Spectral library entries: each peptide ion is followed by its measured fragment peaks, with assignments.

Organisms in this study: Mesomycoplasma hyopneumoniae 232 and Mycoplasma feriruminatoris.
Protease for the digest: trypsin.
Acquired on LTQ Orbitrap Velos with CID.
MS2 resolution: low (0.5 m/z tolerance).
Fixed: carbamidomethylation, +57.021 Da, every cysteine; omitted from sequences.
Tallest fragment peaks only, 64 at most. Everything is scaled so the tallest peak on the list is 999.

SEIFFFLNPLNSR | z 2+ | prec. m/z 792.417
262.1/39 <y(2)>, 330.1/81 <b(3)>, 364.2/29,
376.3/44 <y(3)>, 459.3/68 <b(4)-H2O>, 477.3/41 <b(4)>,
493.3/40, 555.4/36, 568.4/29 <y(5)-H2O>,
569.4/49 <y(5)-NH3>, 579.4/57, 586.3/663 <y(5)>,
587.4/107 <y(5) 13C>, 596.3/61 <a(5)>, 606.4/184 <b(5)-H2O>,
607.4/45 <b(5)-H2O 13C>, 624.3/139 <b(5)>, 625.4/30 <b(5) 13C>,
627.7/36, 628.5/30, 658.3/30,
668.4/60, 669.4/47, 683.5/49 <y(6)-NH3>,
684.5/67 <y(11)^2>, 696.6/31, 700.4/999 <y(6)>,
701.5/140 <y(6) 13C>, 706.9/35, 711.5/34,
735.7/53, 737.0/30, 739.3/33,
742.7/36, 743.5/55, 749.0/34 <y(12)^2>,
752.0/41, 753.4/279 <b(6)-H2O>, 754.4/104 <b(6)-H2O 13C>,
759.2/35, 761.3/50, 813.5/465 <y(7)>,
814.4/128 <y(7) 13C>, 839.6/43, 856.4/34 <a(7)>,
865.9/33, 866.6/184 <b(7)-H2O>, 867.5/34 <b(7)-H2O 13C>,
884.4/232 <b(7)>, 885.6/163 <b(7) 13C>, 960.5/577 <y(8)>,
961.5/122 <y(8) 13C>, 980.7/68, 981.6/161 <b(8)-NH3>,
982.5/70 <b(8)-NH3 13C>, 998.6/145 <b(8)>, 999.5/61 <b(8) 13C>,
1107.7/253 <y(9)>, 1108.7/96 <y(9) 13C>, 1208.7/35 <b(10)>,
1254.8/130 <y(10)>, 1255.8/52 <y(10) 13C>, 1322.8/33 <b(11)>,
1323.7/54
Confidence: 99%

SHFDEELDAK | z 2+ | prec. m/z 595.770
208.1/52, 218.1/168 <y(2)>, 225.0/367 <b(2)>,
314.2/124, 333.2/45 <y(3)>, 354.2/74 <b(3)-H2O>,
372.2/201 <b(3)>, 417.3/48, 438.9/50,
445.2/60, 446.3/84 <y(4)>, 480.3/91,
481.3/47, 487.3/90 <b(4) or b(8)^2>, 501.7/71,
502.5/67, 509.6/160, 510.4/103,
521.6/53, 522.5/58, 531.1/66,
537.1/75, 538.0/50, 539.1/57,
543.5/81, 544.4/52, 545.3/58,
546.4/102, 550.3/71, 551.4/55,
552.4/392 <y(9)^2>, 553.5/51, 554.7/58,
557.4/113, 560.3/58, 563.1/58,
564.0/66, 565.0/47, 566.3/46,
567.3/48, 568.6/127, 569.4/453,
616.2/54 <b(5)>, 672.0/68, 704.4/120 <y(6)>,
718.9/46, 745.4/143 <b(6)>, 749.3/78,
754.7/200, 758.1/55, 805.1/199,
815.6/51, 819.4/420 <y(7)>, 820.4/143 <y(7) 13C>,
858.4/58 <b(7)>, 876.5/120, 877.5/54,
886.4/44, 920.4/49, 966.5/999 <y(8)>,
967.4/412 <y(8) 13C>, 973.4/389 <b(8)>, 974.4/169 <b(8) 13C>,
1044.5/63 <b(9)>
Confidence: 99%

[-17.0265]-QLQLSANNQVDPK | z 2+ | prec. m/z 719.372
244.0/649 <y(2)>, 353.1/694 <b(3)>, 359.1/382 <y(3)>,
466.2/350 <b(4)>, 476.2/105, 498.2/134,
535.2/233 <b(5)-H2O>, 553.3/224 <b(5)>, 572.5/108,
589.5/110, 598.5/213, 602.5/96,
605.4/103, 606.3/213 <b(6)-H2O>, 607.4/129,
625.6/133, 628.6/109, 633.5/146,
636.7/115, 651.1/391, 652.4/135,
655.2/106, 666.7/141, 674.4/130,
676.5/260, 683.2/135 <y(6)-NH3>, 684.1/116,
688.4/101, 689.3/120, 692.5/115,
729.2/130, 789.4/98, 791.3/284,
792.4/147, 814.4/530 <y(7)>, 830.1/100,
831.5/96, 842.6/137, 852.3/144 <b(8)>,
859.7/132, 868.4/167, 885.4/500 <y(8)>,
886.4/121 <y(8) 13C>, 904.5/144, 905.4/180,
907.7/116, 920.6/147, 955.4/132 <y(9)-NH3>,
963.5/100, 972.4/731 <y(9)>, 973.4/145 <y(9) 13C>,
975.4/99, 980.5/208 <b(9)>, 1062.6/234,
1063.6/126, 1079.5/999 <b(10)>, 1080.5/356 <b(10) 13C>,
1085.6/132 <y(10)>, 1161.5/128, 1162.6/97,
1176.7/122, 1177.6/285 <b(11)-NH3>, 1194.5/869 <b(11)>,
1195.6/489 <b(11) 13C>
Confidence: 99%

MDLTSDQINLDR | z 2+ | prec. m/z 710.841
247.0/125 <b(2)>, 275.1/74, 290.1/99 <y(2)>,
360.2/164 <b(3)>, 403.2/146 <y(3)>, 433.2/72 <a(4)>,
443.1/148 <b(4)-H2O>, 461.2/206 <b(4)>, 517.3/744 <y(4)>,
518.2/250 <y(4) 13C>, 529.3/160, 530.2/84,
531.3/72, 567.2/72, 579.1/170,
579.9/78, 587.9/396 <y(10)^2>, 603.3/89,
630.3/429 <y(5)>, 631.3/177 <y(5) 13C>, 636.5/77,
641.3/78, 645.5/116 <y(11)^2>, 646.4/104,
653.3/70, 654.5/75, 655.4/149,
663.2/104 <b(6)>, 670.7/79, 675.1/136,
679.7/106, 680.5/100, 681.4/72,
683.5/71, 684.5/193, 737.5/85,
748.4/70, 749.4/90, 758.4/362 <y(6)>,
759.4/131 <y(6) 13C>, 773.3/99 <b(7)-H2O>, 791.3/121 <b(7)>,
856.4/72 <y(7)-NH3>, 869.4/84, 873.5/483 <y(7)>,
874.5/247 <y(7) 13C>, 875.4/70, 886.4/107 <b(8)-H2O>,
887.4/71, 904.5/246 <b(8)>, 905.4/78 <b(8) 13C>,
942.4/82 <y(8)-H2O>, 943.5/77, 960.4/999 <y(8)>,
961.5/553 <y(8) 13C>, 962.5/147, 965.2/178,
966.1/73, 1019.4/70, 1061.5/532 <y(9)>,
1062.5/336 <y(9) 13C>, 1063.6/81, 1131.5/98 <b(10)>,
1174.7/120 <y(10)>
Confidence: 99%